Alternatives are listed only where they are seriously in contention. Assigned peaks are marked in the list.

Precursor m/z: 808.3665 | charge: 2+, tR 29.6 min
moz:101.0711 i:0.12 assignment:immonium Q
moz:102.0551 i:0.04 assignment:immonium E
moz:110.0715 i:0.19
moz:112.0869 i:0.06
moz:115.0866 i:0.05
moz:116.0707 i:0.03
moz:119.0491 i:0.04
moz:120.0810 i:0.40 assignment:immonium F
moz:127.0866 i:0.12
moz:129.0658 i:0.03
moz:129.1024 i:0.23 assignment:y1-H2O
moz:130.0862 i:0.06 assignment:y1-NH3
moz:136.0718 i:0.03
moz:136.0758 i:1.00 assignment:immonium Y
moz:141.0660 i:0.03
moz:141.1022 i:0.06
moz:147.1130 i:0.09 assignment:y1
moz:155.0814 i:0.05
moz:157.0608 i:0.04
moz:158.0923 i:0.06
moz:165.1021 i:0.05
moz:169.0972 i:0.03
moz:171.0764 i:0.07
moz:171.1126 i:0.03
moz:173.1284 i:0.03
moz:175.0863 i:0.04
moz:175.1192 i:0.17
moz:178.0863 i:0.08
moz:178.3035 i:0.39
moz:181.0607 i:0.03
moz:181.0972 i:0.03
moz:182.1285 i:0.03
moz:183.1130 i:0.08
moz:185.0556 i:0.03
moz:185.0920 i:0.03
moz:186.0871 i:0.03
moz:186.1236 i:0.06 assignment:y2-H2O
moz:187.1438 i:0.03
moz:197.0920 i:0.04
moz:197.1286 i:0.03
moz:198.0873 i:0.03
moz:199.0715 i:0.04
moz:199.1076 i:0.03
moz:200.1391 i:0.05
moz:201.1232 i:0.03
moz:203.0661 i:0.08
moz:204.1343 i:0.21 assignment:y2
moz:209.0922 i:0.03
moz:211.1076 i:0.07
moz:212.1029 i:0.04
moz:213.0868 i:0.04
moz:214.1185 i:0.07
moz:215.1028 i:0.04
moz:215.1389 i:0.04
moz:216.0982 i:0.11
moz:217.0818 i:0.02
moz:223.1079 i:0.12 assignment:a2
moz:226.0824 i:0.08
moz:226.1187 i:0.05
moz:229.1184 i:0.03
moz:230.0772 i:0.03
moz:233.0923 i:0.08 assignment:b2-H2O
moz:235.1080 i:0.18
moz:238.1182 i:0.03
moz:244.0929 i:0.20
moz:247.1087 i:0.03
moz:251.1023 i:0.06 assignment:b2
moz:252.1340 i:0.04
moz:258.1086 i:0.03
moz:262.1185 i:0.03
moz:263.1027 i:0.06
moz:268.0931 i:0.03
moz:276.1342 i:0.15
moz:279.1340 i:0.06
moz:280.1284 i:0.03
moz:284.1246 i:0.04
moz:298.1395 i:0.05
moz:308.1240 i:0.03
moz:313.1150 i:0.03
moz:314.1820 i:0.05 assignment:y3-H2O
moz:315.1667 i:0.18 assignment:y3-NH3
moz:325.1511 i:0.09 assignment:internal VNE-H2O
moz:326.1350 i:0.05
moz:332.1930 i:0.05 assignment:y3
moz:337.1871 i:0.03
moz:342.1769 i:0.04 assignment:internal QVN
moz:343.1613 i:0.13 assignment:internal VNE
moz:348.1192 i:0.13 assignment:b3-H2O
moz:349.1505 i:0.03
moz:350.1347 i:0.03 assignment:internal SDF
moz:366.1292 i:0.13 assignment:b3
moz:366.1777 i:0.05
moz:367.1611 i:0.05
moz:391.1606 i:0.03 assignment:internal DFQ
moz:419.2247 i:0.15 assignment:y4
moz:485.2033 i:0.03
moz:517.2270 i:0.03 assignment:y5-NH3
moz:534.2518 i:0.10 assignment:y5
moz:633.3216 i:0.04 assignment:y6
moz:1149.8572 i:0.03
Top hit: YSDFQVNEVDSQGK - very high, 99%
Elemental formula: C69H102N18O27 | Calculated mass: 1614.7162 Da | Precursor error: +1.4 ppm | Share of listed intensity explained: 46% | Bond coverage: 8 of 13 | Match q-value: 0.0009 | Protein's organism: Scylla paramamosain

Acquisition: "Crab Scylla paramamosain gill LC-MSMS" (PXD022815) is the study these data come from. The sample comes from Scylla paramamosain. The proteins underwent trypsin digestion. Instrument used: Orbitrap Fusion Lumos. Fragmentation used: HCD.